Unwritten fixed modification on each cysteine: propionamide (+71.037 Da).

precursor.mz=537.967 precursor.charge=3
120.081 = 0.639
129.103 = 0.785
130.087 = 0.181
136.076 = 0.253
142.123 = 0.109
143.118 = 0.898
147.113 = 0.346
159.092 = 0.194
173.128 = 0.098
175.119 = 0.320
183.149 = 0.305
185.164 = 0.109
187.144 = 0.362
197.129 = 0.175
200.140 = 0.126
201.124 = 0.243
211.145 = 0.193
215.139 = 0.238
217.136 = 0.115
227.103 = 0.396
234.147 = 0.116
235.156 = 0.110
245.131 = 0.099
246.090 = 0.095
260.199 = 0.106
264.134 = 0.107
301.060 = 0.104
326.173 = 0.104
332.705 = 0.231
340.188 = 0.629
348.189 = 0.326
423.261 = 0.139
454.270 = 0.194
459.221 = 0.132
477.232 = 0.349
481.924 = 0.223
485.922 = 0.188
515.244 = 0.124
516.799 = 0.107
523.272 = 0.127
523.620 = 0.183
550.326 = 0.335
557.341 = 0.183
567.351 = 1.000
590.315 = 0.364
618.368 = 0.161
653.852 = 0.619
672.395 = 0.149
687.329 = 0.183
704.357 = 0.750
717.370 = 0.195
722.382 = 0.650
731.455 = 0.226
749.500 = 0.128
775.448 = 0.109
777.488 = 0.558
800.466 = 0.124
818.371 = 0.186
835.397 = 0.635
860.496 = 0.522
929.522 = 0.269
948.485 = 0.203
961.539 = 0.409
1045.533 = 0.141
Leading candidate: KVPELPLMNLENSK (0.99)
Modifications: none | Calculated mass: 1610.8702 Da | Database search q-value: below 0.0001 | Observed mass: 1610.879 Da | Stretches of unproven order: K1-E4
Fragment ions:
  129.10 y1-H2O
  130.09 y1-NH3
  147.11 y1
  211.15 b2-NH3
  234.15 y2
  326.17 VPE internal
  332.71 b6 2+
  340.19 PEL internal
  348.19 y3
  454.27 b4
  459.22 y4-H2O
  477.23 y4
  523.27 y9 2+
  550.33 b5-NH3
  567.35 b5
  590.32 y5
  687.33 y6-NH3
  704.36 y6
  777.49 b7
  818.37 y7-NH3
  835.40 y7
  948.49 y8
  1045.53 y9

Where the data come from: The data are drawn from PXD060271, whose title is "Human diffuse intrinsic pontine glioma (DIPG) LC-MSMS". Biological source: Homo sapiens. Whole cell lysates pulled down with anti-Flag affinity gel; eluates run on SDS-PAGE, Coomassie-stained, all bands excised and in-gel digested; LC-MS/MS on Q Exactive HF; proteins searched against human UniProt at 1% FDR. Proteolysis: trypsin. Acquisition details: instrument Q Exactive HF, fragmentation HCD.